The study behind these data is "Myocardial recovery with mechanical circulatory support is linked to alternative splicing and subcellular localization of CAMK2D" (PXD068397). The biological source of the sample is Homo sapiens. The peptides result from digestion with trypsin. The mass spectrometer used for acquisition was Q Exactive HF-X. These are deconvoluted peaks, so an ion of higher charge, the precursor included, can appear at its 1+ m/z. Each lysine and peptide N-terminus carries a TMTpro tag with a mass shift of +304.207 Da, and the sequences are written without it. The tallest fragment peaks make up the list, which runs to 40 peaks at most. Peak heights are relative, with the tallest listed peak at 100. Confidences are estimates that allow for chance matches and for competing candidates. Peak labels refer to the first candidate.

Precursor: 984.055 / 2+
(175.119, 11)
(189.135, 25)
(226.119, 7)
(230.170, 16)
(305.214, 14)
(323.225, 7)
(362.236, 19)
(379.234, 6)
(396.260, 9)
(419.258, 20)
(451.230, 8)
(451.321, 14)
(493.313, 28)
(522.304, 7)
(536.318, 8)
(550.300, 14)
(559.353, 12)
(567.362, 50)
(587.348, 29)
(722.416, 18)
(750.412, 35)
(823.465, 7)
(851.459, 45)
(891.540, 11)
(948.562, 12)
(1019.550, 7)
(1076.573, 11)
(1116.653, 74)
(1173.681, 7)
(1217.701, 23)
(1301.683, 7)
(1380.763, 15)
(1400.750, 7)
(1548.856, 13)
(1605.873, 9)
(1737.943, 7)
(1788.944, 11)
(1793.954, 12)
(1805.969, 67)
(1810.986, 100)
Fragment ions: 189.14 y1; 567.36 y5; 891.54 y8; 948.56 y9; 1116.65 y11; 1217.70 y12; 1380.76 y13; 1548.86 y15; 1605.87 y16; 362.24 b1; 419.26 b2; 587.35 b4; 750.41 b5; 851.46 b6; 1019.55 b8; 1076.57 b9; 1301.68 b11; 1400.75 b12; 559.35 a4; 722.42 a5; 823.47 a6; 226.12 int. PQ; 379.23 int. PPLA; 451.23 int. PAGPQ; 550.30 int. PAGPQV; 305.21 tag ion
Peptide call: GGPAYTPAGPQVPPLAR(me) - high
Formula: C84[13C]7H144N22[15N]2O24
Bonds covered: 10 of 16
Protein: LIM domain-binding protein 3 (LDB3, O75112)
Position in protein: 517-533
Protein's organism: Homo sapiens
Residues the ladder does not order: P3-A4, P7-A8, P10-Q11, P13-A16